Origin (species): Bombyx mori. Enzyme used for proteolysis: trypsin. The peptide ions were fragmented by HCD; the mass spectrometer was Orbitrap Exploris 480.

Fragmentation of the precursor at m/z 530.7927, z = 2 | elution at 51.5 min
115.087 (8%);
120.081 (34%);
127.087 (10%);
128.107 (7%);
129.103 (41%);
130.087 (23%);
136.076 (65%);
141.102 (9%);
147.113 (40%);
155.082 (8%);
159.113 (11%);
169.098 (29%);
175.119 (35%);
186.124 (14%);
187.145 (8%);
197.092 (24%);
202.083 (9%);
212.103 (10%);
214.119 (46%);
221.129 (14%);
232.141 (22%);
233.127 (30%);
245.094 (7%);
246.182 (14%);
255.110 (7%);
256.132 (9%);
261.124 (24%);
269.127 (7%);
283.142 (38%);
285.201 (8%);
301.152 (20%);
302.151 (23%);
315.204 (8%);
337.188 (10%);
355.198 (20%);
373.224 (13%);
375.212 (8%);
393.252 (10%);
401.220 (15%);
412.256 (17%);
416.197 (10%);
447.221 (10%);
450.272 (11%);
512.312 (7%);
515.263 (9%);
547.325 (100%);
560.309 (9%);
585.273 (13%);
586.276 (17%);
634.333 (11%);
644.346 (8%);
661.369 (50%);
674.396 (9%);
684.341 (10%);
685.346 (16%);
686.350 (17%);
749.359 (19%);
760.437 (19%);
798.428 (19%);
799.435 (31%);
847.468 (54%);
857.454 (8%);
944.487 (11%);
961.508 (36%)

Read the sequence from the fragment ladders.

Precursor m/z = 530.7927, charge = 2+, neutral mass = 1059.571 Da.

We read the y series from the C-terminus, starting from water plus a proton (19.018):
y1 147.113: +128.095 = K
y2 246.182: +99.069 = V
y3 393.252: +147.070 = F
y4 450.272: +57.020 = G
y5 547.325: +97.053 = P
y6 661.369: +114.044 = N
y7 760.437: +99.068 = V
y8 847.468: +87.031 = S
y9 961.508: +114.040 = N
Whole peptide (MH+) minus the last y ion: 99.07 = V

b ladder (N-terminus first), start = proton (1.007):
b2 214.119: +213.112 = maybe G + R, or N + V; order not shown
b3 301.152: +87.033 = S

The spectrum is assigned to VNSVNPGFVK, calculated mass 1059.571 Da.

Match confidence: secure
What each peak is: y1 = 147.113, y2 = 246.182, y3 = 393.252, y4 = 450.272, y5 = 547.325, y6 = 661.369, y7 = 760.437, y8 = 847.468, y9 = 961.508, b2 = 214.119, b3 = 301.152, y1-18 = 129.103, y1-17 = 130.087, y6-17 = 644.346, y9-17 = 944.487, b2-17 = 197.092, b3-18 = 283.142, a2 = 186.124, internal-PG-28 = 127.087, internal-PG = 155.082, internal-NS = 202.083, internal-NP = 212.103, internal-NPG = 269.127, internal-PGF = 302.151, internal-PGFV = 401.220, internal-NPGF = 416.197, imm. F = 120.081